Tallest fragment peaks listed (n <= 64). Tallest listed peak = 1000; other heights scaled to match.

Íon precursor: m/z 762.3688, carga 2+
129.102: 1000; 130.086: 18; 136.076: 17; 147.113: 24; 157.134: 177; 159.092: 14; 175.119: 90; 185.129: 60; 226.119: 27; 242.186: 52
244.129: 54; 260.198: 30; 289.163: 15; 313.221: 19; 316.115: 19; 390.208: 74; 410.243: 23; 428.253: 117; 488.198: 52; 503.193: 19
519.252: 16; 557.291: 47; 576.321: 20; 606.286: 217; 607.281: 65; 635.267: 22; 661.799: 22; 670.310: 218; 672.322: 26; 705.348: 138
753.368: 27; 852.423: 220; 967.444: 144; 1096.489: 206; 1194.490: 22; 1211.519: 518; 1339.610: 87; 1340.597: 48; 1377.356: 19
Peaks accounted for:
- 1211.519: y10
- 852.423: y7
- 670.310: y11++
- 606.286: y5
- 1096.489: y9
- 157.134: a2
- 967.444: y8
- 705.348: y6
- 428.253: b4
- 175.119: y1
- 1339.610: y11
- 390.208: y3
- 185.129: b2
- 244.129: int. KD
- 242.186: int. LK
- 488.198: int. KDED
- 557.291: b5
- 753.368: prec-H2O++
- 672.322: b6
- 410.243: b4-H2O
- 1194.490: y10-NH3
- 661.799: y11-NH3++
- 313.221: b3
- 519.252: y4
- 289.163: y2
Matches: {"ALKDEDFVSETNR": "very strong"}
Modifications: none; Molecular formula: C64H102N18O25; Calculated mass: 1522.7264 Da; Precursor mass error: -2.2 ppm; Cleavages seen: 11 of 12; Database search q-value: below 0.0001; Species: Myxococcus xanthus

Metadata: The material is from Myxococcus xanthus DK 1622. Recorded for this sample: strain: DK1622 derivative. Cleaved with trypsin. Acquired on Q Exactive.